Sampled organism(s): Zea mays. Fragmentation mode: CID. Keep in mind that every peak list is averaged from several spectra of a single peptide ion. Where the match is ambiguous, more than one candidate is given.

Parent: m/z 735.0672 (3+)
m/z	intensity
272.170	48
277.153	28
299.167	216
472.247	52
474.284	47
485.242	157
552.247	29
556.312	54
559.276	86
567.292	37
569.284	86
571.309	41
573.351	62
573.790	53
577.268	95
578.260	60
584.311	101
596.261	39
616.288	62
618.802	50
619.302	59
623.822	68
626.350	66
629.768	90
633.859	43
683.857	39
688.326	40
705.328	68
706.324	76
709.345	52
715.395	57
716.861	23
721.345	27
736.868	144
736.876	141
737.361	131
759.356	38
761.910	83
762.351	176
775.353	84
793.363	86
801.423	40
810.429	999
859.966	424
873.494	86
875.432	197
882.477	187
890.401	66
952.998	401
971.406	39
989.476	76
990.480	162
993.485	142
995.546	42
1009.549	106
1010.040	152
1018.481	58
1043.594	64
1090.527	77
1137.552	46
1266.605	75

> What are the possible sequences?
NALWVPGVDHAGIATQVVVEK
Conf.: confident

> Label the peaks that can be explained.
{"y4+": 474.284, "y5+ +V": 573.351, "y8+ +ATQ": 873.494, "y10+ +GI": 1043.594, "y12++ +HA": 626.350, "y13++ +D": 683.857, "y15++ +GV": 761.910, "y16++ +P": 810.429, "y17++ +V": 859.966, "y18++ +W": 952.998, "y19++ +L": 1009.549, "b3+ +NAL": 299.167, "b4+ +W": 485.242, "b5+ +V": 584.311, "y16-H2O++": 801.423, "b5-NH3+": 567.292, "b7-NH3+": 721.345, "a5+": 556.312, "internal PGVDHA": 577.268, "y19++ isotope": 1010.040}